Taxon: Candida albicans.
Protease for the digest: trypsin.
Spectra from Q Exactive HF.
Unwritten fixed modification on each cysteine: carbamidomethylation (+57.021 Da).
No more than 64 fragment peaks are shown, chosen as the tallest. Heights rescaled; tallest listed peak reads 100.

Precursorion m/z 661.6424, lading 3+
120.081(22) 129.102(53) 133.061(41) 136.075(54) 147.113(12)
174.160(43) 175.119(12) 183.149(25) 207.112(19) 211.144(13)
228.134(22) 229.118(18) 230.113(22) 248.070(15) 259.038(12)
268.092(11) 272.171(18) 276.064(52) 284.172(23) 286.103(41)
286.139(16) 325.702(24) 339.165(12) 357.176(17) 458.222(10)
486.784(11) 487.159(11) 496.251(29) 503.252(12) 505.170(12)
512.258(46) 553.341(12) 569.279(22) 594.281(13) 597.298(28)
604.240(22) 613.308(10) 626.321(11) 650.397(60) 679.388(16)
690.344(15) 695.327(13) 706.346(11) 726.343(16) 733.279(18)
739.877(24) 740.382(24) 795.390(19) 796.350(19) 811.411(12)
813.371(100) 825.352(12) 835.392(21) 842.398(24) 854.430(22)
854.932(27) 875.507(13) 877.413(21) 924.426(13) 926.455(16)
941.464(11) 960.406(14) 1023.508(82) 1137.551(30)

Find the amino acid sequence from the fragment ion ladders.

For precursor m/z 661.6424 and charge 3+: neutral mass 1981.905 Da.

y ladder, read from the C-terminal end, beginning with water plus a proton (19.018):
y1 147.113: +128.095 = K
y2 284.172: +137.059 = H
y4 496.251: +212.079 = possibly D + P
y5 597.298: +101.047 = T
y6 726.343: +129.045 = E
y7 813.371: +87.028 = S
y8 926.455: +113.084 = L/I
y9 1023.508: +97.053 = P
y10 1137.551: +114.043 = N
Remainder from the last y ion to MH+: 845.36 = a gap, left open

From a start of one proton (1.007), the b ions read from the N-terminal end:
b2 276.064: +275.057 = possibly C(+57.02) + D
b4 505.170: +229.106 = possibly Q + T
b5 604.240: +99.070 = V
b6 733.279: +129.039 = E
b8 960.406: +227.127 = possibly A + R, or L/I + N, or Q + V

From b 733.279, y 1137.551 and the neutral mass: 113.09 = L/I

What the steps support is [gap 275.057][gap 229.106]VELNPLSET[gap 212.079]HK; they leave the rest open. Any L could be I.

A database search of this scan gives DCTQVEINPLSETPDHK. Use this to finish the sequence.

275.057 Da is DC(+57.02), whose residues add up to 275.058.
229.106 Da is TQ, whose residues add up to 229.106.
212.079 Da is PD, whose residues add up to 212.080.
The whole peptide comes to 1981.905 Da, against 1981.905 measured.

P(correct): 99%
Fragment annotation: 147.113 y1 +K; 284.172 y2 +H; 496.251 y4 +PD; 597.298 y5 +T; 726.343 y6 +E; 813.371 y7 +S; 926.455 y8 +L; 1023.508 y9 +P; 512.258 y9(2+); 1137.551 y10 +N; 569.279 y10(2+); 690.344 y12(2+) +EI; 739.877 y13(2+) +V; 854.430 y15(2+) +TQ; 276.064 b2 +DC; 505.170 b4 +TQ; 604.240 b5 +V; 733.279 b6 +E; 960.406 b8 +IN; 129.102 y1-18; 796.350 y7-17; 503.252 y9-18(2+); 795.390 y14-17(2+); 487.159 b4-18; 248.070 a2; 183.149 internal PL-28; 211.144 internal PL; 228.134 internal QV; 229.118 internal VE; 230.113 internal TQ; 339.165 internal QVE-18; 357.176 internal QVE; 458.222 internal TQVE; 740.382 y13(2+) iso1; 854.932 y15(2+) iso1